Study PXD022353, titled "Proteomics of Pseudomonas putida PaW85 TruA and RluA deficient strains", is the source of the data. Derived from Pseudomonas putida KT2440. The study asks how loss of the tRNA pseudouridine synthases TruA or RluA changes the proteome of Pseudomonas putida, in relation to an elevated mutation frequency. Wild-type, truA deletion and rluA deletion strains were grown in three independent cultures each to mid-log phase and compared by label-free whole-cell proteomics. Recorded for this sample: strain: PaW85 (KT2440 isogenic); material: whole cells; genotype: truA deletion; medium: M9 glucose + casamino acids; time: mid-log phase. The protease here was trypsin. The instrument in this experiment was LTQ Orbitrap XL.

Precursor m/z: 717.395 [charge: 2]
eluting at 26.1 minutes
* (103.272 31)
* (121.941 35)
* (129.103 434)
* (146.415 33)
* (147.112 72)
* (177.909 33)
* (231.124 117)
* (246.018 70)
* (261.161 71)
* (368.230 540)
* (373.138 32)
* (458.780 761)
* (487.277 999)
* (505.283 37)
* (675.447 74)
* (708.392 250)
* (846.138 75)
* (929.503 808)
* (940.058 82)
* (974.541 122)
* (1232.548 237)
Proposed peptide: (pyro)-QKKHPTGTIAQNK [90%]
Modifications: cyclisation to pyroglutamate on the N-terminus; Monoisotopic mass: 1432.7787 Da; Matched intensity: 68%; Cleavages seen: 5 of 12; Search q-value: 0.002; Source protein: SsrA-binding protein (smpB, Q88DT6); Position in protein: 4-16
Marked peaks:
- 147.11: y1
- 261.16: y2
- 929.50: y9
- 368.23: b3
- 505.28: b4
- 974.54: b9
- 129.10: y1-H2O
- 487.28: b4-H2O
- 708.39: precursor-H2O^2+